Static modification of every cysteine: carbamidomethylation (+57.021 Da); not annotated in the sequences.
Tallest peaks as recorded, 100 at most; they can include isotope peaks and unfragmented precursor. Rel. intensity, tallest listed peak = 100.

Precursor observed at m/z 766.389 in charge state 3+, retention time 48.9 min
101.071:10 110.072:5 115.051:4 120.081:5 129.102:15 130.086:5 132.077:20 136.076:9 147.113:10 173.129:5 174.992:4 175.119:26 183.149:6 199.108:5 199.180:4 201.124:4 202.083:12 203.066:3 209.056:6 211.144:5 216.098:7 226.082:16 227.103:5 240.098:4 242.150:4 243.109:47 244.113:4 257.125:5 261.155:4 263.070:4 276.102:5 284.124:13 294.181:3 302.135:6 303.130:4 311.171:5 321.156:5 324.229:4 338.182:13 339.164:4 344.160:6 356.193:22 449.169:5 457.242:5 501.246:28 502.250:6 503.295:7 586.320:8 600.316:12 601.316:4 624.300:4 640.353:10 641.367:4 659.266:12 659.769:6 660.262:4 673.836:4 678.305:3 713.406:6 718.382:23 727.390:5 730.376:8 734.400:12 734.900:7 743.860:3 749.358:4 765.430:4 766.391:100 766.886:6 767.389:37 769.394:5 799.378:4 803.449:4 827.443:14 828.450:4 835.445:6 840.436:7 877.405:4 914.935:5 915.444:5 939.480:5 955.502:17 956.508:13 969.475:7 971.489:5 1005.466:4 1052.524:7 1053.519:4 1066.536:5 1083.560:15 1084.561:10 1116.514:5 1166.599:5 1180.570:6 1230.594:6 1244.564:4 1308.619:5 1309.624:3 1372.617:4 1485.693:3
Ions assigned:
175.119: y1+
503.295: y4+
640.353: y5+
769.394: y6+
840.436: y7+
969.475: y8+
1116.514: y9+
1244.564: y10+
1372.617: y11+
914.935: y15++
243.109: b2+
356.193: b3+
1005.466: b17++
1180.570: y10-CH4SO+
678.305: y11-NH3++
226.082: b2-NH3+
338.182: b3-H2O+
339.164: b3-NH3+
344.160: internal-SQQ
457.242: internal-LSQQ
101.071: Imm-Q
110.072: Imm-H
244.113: b2+ isotope
915.444: y15++ isotope
Rank 1: NQILSQQLQQM[+15.9949]EAEHNTLR
Reliability: good, 90%
Modified residues: oxidation on M11
Elemental formula: C94H157N31O34S
Monoisotopic mass: 2296.1230 Da
Bonds covered: 13 of 18
Taxon: Homo sapiens

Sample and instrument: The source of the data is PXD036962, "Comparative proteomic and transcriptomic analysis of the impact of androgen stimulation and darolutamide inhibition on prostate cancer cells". Sampled organism(s): Homo sapiens. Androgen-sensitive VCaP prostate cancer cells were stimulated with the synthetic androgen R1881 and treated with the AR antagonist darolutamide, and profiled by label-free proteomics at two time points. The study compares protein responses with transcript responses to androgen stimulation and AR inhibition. The sample: strain: VCaP; material: prostate cancer cell line. Proteolytic enzyme: trypsin. These are HCD spectra acquired on Q Exactive Plus.